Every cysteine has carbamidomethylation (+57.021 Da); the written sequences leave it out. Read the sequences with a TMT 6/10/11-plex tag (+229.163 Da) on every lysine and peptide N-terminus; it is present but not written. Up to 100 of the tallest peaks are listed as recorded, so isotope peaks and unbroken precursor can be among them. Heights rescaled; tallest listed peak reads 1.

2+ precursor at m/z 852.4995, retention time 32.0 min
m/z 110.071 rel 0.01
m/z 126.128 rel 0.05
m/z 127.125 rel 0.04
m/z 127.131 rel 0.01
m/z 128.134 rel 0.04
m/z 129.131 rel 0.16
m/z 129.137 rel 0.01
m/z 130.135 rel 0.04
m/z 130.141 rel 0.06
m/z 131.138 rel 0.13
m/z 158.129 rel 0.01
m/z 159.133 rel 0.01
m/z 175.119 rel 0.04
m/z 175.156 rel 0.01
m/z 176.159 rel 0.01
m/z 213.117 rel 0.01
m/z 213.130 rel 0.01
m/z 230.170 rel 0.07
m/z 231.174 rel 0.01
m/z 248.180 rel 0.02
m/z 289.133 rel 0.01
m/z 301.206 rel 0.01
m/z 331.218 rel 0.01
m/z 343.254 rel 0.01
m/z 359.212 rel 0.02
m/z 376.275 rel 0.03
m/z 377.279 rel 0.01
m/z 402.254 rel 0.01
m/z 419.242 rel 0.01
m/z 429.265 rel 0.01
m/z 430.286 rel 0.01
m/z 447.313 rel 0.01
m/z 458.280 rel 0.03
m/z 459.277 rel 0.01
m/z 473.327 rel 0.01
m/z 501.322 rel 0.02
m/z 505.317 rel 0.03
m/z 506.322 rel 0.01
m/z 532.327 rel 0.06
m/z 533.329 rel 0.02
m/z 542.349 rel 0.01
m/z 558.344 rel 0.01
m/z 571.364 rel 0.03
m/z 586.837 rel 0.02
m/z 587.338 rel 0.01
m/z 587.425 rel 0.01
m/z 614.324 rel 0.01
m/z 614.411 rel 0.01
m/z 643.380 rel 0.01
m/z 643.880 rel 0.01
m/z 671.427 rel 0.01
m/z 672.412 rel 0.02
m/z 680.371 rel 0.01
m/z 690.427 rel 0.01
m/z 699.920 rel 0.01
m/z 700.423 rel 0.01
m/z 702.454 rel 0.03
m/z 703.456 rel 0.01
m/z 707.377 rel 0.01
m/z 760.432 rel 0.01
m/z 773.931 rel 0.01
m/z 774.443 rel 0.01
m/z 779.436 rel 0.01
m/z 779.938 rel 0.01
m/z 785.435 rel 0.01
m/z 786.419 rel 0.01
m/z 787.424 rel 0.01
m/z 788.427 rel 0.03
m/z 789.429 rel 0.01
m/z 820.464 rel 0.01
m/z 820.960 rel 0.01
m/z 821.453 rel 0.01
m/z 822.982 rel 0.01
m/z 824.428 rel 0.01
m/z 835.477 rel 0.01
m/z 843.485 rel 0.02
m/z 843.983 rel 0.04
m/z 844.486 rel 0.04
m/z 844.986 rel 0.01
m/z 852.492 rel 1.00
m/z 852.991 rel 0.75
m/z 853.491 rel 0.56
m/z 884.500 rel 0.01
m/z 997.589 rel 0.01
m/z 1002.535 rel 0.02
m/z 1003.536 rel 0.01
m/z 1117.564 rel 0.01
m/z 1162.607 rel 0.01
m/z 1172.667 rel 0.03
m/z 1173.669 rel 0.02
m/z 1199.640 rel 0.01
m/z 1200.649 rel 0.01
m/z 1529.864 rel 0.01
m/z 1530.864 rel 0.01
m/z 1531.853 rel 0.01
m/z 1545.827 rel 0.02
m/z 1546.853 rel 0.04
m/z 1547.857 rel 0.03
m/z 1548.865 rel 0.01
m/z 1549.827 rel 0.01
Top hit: KDQNLDIIMR
Assignment confidence: 99%
Modified residues: only the fixed ones | Formula: C68[13C]8H132N18[15N]2O21S | Calculated monoisotopic mass: 1702.9806 Da | Precursor mass error: +2.3 ppm | Backbone bonds with an ion: 7 of 9 | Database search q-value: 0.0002 | Order not shown by the fragments: Q3-N4, L5-D6
Fragment ions: 852.49 is parent++ | 852.99 is parent++ 13C | 853.49 is parent++ 13C2 | 129.13 is reporter ion | 131.14 is reporter ion | 230.17 is intact tag | 532.33 is y4 | 130.14 is reporter ion | 126.13 is reporter ion | 130.14 is reporter ion | 175.12 is y1 | 127.13 is reporter ion | 128.13 is reporter ion | 843.98 is parent-NH3++ | 844.49 is parent-NH3++ 13C | 1172.67 is b6 | 702.45 is b2 | 586.84 is b6++ | 533.33 is y4 13C | 1173.67 is b6 13C | 1002.54 is y8 | 843.49 is parent-H2O++ | 844.99 is parent-NH3++ 13C2 | 643.38 is b7++ | 1003.54 is y8 13C | 699.92 is b8++ | 587.43 is b1 | 587.34 is b6++ 13C | 703.46 is b2 13C | 1117.56 is y9 | 1529.86 is b9 | 760.43 is y6 | 700.42 is b8++ 13C | 129.14 is reporter ion | 643.88 is b7++ 13C | 231.17 is intact tag 13C | 127.13 is reporter ion | 289.13 is y2-NH3 | 419.24 is y3 | 1530.86 is b9 13C

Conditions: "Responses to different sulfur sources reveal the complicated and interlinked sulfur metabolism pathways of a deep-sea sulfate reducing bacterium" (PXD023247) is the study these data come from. Derived from Oceanidesulfovibrio marinus. Proteins were cut into peptides with trypsin. Instrument used: Q Exactive Plus. Fragmentation used: HCD.